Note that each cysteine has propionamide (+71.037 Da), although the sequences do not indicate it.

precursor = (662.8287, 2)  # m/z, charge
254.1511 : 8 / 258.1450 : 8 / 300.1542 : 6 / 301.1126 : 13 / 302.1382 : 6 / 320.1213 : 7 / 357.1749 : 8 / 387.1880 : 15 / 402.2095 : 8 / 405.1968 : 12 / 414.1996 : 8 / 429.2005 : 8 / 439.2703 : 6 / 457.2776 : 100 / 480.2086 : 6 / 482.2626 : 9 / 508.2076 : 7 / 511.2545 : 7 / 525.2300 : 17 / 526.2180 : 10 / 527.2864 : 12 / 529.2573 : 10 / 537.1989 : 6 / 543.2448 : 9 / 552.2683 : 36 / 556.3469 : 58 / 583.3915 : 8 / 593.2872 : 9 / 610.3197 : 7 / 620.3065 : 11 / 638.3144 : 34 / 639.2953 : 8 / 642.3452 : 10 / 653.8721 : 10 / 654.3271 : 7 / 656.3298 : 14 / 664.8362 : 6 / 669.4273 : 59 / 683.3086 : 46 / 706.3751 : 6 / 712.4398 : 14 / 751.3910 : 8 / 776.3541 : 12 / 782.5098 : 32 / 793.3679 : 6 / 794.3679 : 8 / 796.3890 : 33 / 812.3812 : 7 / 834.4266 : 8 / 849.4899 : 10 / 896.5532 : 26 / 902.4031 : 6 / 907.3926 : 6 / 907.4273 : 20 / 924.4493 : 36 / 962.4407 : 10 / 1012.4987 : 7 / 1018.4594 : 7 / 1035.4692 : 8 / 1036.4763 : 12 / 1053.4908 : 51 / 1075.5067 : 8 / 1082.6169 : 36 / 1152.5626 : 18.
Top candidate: ATVEQLMFEEK - near certain
PTMs: none
Molecular formula: C58H93N13O20S
Theoretical neutral mass: 1323.6381 Da
Error: +3.6 ppm
Matched intensity: 34%
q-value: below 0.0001
Protein match: Rab GTPase-binding effector protein 1 (RABEP1, Q15276)
Residues: 791-801
Protein's organism: Homo sapiens
Precursor neutral mass: 1323.643 Da
Fragment matches: 405.1968 -> y3 | 552.2683 -> y4 | 683.3086 -> y5 | 796.3890 -> y6 | 924.4493 -> y7 | 1053.4908 -> y8 | 1152.5626 -> y9 | 529.2573 -> b5 | 642.3452 -> b6 | 258.1450 -> y2-H2O | 387.1880 -> y3-H2O | 907.4273 -> y7-NH3 | 1035.4692 -> y8-H2O | 1036.4763 -> y8-NH3 | 254.1511 -> b3-H2O | 511.2545 -> b5-H2O | 357.1749 -> int. VEQ | 537.1989 -> int. MFEE

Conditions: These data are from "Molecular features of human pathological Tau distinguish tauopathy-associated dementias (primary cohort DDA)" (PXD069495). The biological source of the sample is Homo sapiens. Conditions of this sample: material: cerebral cortex; clinical group: chronic traumatic encephalopathy; extract: sarkosyl-insoluble fraction. Digestion protease: trypsin. The measurements were made on timsTOF Pro.